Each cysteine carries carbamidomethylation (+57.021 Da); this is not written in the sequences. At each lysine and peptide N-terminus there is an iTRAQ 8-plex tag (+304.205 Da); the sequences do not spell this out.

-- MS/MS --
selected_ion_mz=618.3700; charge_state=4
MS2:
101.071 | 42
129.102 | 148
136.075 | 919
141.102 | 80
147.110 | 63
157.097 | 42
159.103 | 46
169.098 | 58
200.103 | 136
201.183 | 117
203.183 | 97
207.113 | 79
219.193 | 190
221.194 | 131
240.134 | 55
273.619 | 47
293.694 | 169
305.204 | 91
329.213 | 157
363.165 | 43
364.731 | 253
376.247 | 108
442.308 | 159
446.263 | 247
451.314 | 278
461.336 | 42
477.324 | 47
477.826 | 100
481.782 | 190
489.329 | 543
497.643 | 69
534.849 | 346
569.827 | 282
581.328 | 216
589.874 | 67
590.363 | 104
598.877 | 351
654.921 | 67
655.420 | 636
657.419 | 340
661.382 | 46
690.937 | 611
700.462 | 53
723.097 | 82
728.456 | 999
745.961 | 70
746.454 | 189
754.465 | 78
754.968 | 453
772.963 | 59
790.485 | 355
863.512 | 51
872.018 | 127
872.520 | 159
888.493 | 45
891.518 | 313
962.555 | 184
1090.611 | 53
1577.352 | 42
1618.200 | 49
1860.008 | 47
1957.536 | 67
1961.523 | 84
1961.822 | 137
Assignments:
101.071	imm(Q)
136.075	imm(Y)
141.102	int PA-CO
169.098	int PA
200.103	int AQ
240.134	int PAA
363.165	int YAQ
376.247	b(1)
442.308	y(2)++
451.314	y(1)
461.336	a(2)
477.826	y(3)++
489.329	b(2)
534.849	y(4)++
590.363	y(5)-NH3++
598.877	y(5)++
655.420	y(6)++
657.419	b(4)
661.382	y(13)+++
690.937	y(7)++
700.462	a(5)
728.456	b(5)
746.454	y(8)-NH3++
754.968	y(8)++
790.485	y(9)++
863.512	a(6)
872.018	y(10)++
872.520	y(10)++ isotope
891.518	b(6)
962.555	b(7)
1090.611	b(8)
Likeliest peptide: ALPAAYAQALQNAKK
ID confidence: 0.99
Other candidates: n/a
Molecular formula: C91[13C]21H188N29[15N]3O29; Theoretical neutral mass: 2469.4836 Da; Mass error: -13.2 ppm; Bond coverage: 13 of 14

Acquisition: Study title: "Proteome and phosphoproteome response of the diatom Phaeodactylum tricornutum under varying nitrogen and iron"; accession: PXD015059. Material from Phaeodactylum tricornutum was analysed. Recorded for this sample: material: cells; fraction: fraction 3. Data acquired on LTQ Orbitrap Velos.